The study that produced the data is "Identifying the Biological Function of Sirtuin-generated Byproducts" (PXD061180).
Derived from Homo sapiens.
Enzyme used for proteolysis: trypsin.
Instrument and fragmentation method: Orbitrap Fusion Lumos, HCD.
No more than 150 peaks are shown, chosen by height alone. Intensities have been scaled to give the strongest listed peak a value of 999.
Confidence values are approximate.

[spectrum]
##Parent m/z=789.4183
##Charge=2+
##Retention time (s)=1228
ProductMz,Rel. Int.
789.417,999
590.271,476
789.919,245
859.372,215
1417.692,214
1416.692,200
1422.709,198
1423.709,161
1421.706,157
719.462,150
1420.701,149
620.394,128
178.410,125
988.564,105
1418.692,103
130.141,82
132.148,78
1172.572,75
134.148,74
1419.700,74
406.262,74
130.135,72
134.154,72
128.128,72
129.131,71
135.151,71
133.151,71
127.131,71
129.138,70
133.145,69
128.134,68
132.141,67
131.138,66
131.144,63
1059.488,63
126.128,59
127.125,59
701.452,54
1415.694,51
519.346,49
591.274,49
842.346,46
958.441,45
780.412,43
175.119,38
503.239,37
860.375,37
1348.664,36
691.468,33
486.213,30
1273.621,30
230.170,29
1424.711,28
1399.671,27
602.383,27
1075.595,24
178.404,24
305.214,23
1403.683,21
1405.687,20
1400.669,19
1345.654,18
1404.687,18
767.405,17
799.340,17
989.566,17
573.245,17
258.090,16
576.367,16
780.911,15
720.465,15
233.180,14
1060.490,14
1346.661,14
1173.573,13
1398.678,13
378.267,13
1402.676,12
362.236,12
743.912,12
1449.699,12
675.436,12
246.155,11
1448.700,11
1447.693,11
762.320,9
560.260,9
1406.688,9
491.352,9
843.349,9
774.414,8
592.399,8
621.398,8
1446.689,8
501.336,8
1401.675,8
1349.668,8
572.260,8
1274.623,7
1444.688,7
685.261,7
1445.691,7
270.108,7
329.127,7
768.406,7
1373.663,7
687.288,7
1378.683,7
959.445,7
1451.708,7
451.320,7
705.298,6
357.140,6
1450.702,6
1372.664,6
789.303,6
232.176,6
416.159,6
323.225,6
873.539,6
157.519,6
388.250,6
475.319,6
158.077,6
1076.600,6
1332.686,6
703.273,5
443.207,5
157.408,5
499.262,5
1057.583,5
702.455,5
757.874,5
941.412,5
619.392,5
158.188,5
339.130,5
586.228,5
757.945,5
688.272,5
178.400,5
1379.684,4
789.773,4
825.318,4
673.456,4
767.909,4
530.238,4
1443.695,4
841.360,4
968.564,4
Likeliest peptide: (tmtpro)-TLTVPGDSPC(cam)AR 99%
Modifications: a TMTpro tag on the N-terminus and carbamidomethylation on C10 | Molecular formula: C60[13C]7H113N17[15N]2O22S | Share of listed intensity explained: 68% | Species: Homo sapiens | Measured neutral mass: 1576.822 Da | Termini: one end was not made by the enzyme
Peak labels: 126.128 [reporter ion]; 127.125 [reporter ion]; 127.131 [reporter ion]; 128.128 [reporter ion]; 128.134 [reporter ion]; 129.131 [reporter ion]; 129.138 [reporter ion]; 130.135 [reporter ion]; 130.141 [reporter ion]; 131.138 [reporter ion]; 131.144 [reporter ion]; 132.141 [reporter ion]; 132.148 [reporter ion]; 133.145 [reporter ion]; 133.151 [reporter ion]; 134.148 [reporter ion]; 134.154 [reporter ion]; 135.151 [reporter ion]; 175.119 [y1]; 246.155 [y2]; 258.090 [int(PC(cam))]; 270.108 [int(PGD)]; 305.214 [cleaved tag]; 329.127 [int(PC(cam)A)]; 357.140 [int(PGDS)]; 378.267 [a1]; 406.262 [b1]; 416.159 [int(SPC(cam)A)]; 486.213 [y4-NH3]; 491.352 [a2]; 501.336 [b2-H2O]; 503.239 [y4]; 519.346 [b2]; 572.260 [y5-H2O]; 573.245 [y5-NH3]; 590.271 [y5]; 591.274 [y5 13C]; 592.399 [a3]; 602.383 [b3-H2O]; 620.394 [b3]; 621.398 [b3 13C]; 687.288 [y6-H2O]; 688.272 [y6-NH3]; 691.468 [a4]; 701.452 [b4-H2O]; 702.455 [b4-H2O 13C]; 705.298 [y6]; 719.462 [b4]; 720.465 [b4 13C]; 762.320 [y7]; 780.412 [precursor-H2O^2]; 780.911 [precursor-H2O^2 13C]; 789.417 [precursor^2]; 789.919 [precursor^2 13C]; 841.360 [y8-H2O]; 842.346 [y8-NH3]; 843.349 [y8-NH3 13C]; 859.372 [y8]; 860.375 [y8 13C]; 873.539 [b6]; 941.412 [y9-NH3]; 958.441 [y9]; 959.445 [y9 13C]; 988.564 [b7]; 989.566 [b7 13C]; 1057.583 [b8-H2O]; 1059.488 [y10]; 1060.490 [y10 13C]; 1075.595 [b8]; 1076.600 [b8 13C]; 1172.572 [y11]; 1173.573 [y11 13C]; 1332.686 [b10]